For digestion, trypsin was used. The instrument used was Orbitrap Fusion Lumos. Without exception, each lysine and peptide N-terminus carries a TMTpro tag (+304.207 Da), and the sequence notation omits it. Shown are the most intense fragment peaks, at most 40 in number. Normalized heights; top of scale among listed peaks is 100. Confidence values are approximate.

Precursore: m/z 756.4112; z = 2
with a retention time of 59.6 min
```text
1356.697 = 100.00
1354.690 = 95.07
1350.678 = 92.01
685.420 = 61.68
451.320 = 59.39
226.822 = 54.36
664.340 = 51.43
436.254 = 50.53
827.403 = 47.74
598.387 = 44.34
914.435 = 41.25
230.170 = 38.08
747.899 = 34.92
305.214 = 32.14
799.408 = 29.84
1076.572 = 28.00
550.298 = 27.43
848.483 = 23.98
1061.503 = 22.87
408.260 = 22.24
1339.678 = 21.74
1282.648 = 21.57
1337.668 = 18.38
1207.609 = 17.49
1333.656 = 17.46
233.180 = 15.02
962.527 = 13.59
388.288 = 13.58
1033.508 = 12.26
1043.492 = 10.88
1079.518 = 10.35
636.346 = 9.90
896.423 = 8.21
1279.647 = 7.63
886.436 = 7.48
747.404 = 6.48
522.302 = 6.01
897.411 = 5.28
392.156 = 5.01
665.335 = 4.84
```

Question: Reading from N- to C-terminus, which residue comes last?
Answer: Lysine (K).

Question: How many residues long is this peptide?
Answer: It contains 7 residues.

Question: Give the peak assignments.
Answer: [(305.214, "cleaved tag"), (392.156, "NNY internal"), (408.260, "a1"), (436.254, "b1"), (451.320, "y1"), (522.302, "a2"), (550.298, "b2"), (598.387, "y2"), (636.346, "a3"), (664.340, "b3"), (685.420, "y3"), (747.404, "precursor-H2O 2+"), (747.899, "precursor-NH3 2+"), (799.408, "a4"), (827.403, "b4"), (848.483, "y4"), (886.436, "a5"), (896.423, "b5-H2O"), (897.411, "b5-NH3"), (914.435, "b5"), (962.527, "y5"), (1033.508, "a6"), (1043.492, "b6-H2O"), (1061.503, "b6"), (1076.572, "y6")]

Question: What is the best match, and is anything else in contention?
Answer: MNNYSFK (firm)

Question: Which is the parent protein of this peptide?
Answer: Putative Ni,Fe-hydrogenase I cytochrome b subunit (Bd1410, Q6MN52), residues 1 to 7.

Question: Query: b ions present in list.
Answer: b1, b2, b3, b4, b5 and b6.